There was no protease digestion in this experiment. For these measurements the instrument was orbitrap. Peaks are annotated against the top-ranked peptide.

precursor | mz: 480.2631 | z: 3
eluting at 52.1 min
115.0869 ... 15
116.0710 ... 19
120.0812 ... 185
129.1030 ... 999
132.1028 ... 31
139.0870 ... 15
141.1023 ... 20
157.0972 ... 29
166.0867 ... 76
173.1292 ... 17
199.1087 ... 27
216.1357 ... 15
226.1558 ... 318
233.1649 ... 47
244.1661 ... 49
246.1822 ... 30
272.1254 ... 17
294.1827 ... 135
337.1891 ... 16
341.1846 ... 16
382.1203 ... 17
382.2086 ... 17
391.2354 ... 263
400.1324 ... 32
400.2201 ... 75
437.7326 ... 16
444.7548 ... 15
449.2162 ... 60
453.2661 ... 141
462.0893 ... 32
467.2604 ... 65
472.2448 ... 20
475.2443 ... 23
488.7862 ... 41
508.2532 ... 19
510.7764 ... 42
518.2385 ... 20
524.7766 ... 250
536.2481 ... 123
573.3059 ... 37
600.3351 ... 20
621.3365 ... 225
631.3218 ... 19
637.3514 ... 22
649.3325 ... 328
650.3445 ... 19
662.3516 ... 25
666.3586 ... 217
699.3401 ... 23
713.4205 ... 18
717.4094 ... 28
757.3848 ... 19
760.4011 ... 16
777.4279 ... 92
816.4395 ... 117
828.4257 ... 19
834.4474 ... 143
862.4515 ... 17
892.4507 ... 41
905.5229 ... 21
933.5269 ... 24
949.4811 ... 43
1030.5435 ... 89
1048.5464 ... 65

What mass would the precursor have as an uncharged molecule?
The value is 1437.767 Da, the product of (m/z − 1.00728) and 3.

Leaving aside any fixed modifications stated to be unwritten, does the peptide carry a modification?
No modifications to list.

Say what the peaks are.
166.0867,y1 +F
294.1827,y2 +K
391.2354,y3 +P
662.3516,y6 +GVD
449.2162,b3 +RYE
536.2481,b4 +S
649.3325,b5 +L
777.4279,b6 +K
834.4474,b7 +G
933.5269,b8 +V
467.2604,b8 2+
1048.5464,b9 +D
524.7766,b9 2+
573.3059,b10 2+ +P
637.3514,b11 2+ +K
518.2385,b4-H2O
631.3218,b5-H2O
760.4011,b6-NH3
816.4395,b7-H2O
1030.5435,b9-H2O
508.2532,a4
621.3365,a5
905.5229,a8
129.1030,int(GV-CO)
157.0972,int(GV)
226.1558,int(PK)
272.1254,int(GVD)
341.1846,int(DPK)
400.2201,int(KGVD)
120.0812,Imm-F

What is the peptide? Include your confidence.
RYESLKGVDPKF
Confidence in the match: 0.99

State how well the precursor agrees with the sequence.
With a calculated m/z of 480.2611, the error comes to +4.1 ppm.

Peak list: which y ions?
y1, y2, y3 and y6.

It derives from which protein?
Large ribosomal subunit protein eL29 (RPL29, P47914), residues 28 to 39.

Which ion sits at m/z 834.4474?
m/z 834.4474 is labelled b7, which refers to the first 7 residues (RYESLKG), charge 1+.